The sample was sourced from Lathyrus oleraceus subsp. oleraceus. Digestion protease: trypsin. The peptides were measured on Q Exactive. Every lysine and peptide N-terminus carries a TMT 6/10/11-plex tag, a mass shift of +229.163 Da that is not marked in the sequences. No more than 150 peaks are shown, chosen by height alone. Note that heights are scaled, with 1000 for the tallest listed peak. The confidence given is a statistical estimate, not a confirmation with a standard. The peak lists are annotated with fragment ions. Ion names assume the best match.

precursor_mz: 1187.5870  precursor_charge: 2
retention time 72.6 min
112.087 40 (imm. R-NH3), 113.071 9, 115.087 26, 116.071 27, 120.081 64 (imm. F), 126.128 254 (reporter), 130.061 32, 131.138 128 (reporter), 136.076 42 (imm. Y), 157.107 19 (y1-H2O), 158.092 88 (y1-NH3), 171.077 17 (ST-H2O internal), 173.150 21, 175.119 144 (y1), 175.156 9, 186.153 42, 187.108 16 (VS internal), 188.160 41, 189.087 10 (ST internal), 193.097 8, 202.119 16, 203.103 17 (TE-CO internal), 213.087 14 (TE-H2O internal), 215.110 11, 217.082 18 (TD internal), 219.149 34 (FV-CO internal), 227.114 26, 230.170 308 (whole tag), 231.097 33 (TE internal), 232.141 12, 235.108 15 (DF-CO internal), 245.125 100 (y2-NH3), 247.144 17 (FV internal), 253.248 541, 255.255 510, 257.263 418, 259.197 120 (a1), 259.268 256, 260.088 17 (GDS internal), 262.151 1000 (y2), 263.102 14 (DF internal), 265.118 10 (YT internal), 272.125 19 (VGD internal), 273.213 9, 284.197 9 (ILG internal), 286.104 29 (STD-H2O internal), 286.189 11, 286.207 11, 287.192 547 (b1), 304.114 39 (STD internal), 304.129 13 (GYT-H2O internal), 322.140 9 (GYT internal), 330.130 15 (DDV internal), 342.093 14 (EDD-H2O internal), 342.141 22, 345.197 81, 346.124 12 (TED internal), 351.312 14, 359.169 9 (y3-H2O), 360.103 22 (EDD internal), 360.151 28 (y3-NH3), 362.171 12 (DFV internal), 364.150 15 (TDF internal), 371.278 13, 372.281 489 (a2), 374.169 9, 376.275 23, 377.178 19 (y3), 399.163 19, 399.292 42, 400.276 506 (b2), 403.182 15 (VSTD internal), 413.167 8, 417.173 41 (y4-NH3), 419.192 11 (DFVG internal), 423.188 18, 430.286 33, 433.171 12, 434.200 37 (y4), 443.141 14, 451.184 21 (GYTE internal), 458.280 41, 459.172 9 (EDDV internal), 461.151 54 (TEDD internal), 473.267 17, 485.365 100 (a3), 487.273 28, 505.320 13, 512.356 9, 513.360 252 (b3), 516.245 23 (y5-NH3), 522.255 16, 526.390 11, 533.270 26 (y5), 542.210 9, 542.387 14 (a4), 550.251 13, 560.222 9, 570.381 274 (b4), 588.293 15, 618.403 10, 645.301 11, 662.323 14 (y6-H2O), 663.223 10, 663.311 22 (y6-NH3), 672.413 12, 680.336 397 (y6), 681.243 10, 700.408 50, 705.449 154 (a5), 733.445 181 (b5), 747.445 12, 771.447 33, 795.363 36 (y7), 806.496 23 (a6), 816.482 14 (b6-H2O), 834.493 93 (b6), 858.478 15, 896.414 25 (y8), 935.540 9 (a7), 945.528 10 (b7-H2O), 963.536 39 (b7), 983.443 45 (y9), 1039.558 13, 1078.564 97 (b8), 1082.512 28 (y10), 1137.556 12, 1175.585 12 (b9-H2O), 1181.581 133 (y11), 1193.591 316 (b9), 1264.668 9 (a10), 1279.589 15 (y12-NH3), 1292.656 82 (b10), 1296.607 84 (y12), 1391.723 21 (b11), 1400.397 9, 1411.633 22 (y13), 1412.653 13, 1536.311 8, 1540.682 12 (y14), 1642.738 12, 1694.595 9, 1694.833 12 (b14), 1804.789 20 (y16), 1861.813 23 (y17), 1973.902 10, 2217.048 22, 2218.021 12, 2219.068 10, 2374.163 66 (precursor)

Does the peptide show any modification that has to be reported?
Negative.

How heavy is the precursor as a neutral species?
That works out to 2373.159 Da: (m/z − 1.00728) × 2.

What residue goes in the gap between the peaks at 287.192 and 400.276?
It works out to 113.084, which fits leucine or isoleucine (L/I) (residue mass 113.084).

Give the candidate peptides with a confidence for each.
  GILGYTEDDVVSTDFVGDSR | secure

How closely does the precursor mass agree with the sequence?
m/z (calc) = 1187.5842; error = +2.3 ppm.